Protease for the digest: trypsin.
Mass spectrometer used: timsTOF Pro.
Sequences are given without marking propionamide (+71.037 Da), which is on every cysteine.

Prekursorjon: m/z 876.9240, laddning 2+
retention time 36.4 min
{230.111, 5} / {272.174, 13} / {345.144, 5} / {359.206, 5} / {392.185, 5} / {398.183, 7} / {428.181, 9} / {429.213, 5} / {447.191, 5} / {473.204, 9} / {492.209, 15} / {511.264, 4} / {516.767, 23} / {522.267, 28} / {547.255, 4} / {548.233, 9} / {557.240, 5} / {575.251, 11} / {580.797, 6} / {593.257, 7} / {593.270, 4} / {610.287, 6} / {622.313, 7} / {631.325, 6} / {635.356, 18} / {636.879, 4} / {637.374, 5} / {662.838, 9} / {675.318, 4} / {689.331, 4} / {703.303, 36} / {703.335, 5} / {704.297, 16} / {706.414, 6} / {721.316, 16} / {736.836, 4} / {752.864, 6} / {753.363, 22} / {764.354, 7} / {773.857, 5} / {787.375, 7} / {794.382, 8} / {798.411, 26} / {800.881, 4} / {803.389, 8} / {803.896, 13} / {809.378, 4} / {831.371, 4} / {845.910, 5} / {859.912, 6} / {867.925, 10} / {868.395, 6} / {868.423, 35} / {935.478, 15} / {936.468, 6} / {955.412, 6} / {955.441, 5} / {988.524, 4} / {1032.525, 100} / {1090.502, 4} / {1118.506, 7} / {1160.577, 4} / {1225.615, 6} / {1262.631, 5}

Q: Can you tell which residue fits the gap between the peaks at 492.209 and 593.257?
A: The match is threonine (T): gap 101.048, residue mass 101.048.

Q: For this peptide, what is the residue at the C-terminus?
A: Arginine, symbol R.

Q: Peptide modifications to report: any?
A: No modifications to list.

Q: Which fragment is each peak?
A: 272.174 [y2 +PR], 359.206 [y3 +S], 522.267 [y4 +Y], 635.356 [y5 +I], 798.411 [y6 +Y], 935.478 [y7 +H], 1032.525 [y8 +P], 516.767 [y8^2+], 1160.577 [y9 +Q], 580.797 [y9^2+], 631.325 [y10^2+ +T], 752.864 [y12^2+ +QD], 803.389 [y13^2+ +T], 492.209 [b4], 593.257 [b5 +T], 721.316 [b6 +Q], 955.441 [b8 +PH], 1118.506 [b9 +Y], 622.313 [y10-H2O^2+], 794.382 [y13-H2O^2+], 575.251 [b5-H2O], 703.303 [b6-H2O], 704.297 [b6-NH3], 1090.502 [a9], 867.925 [parent-H2O^2+], 868.395 [parent-NH3^2+], 345.144 [int. TQD], 398.183 [int. PHY], 473.204 [int. QDTQ], 511.264 [int. PHYI], 803.896 [y13^2+ isotope]

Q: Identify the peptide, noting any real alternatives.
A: FTQDTQPHYIYSPR (0.99)

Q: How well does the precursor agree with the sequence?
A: +3.8 ppm, based on a calculated m/z of 876.9206.

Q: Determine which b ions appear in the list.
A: b4, b5, b6, b8 and b9.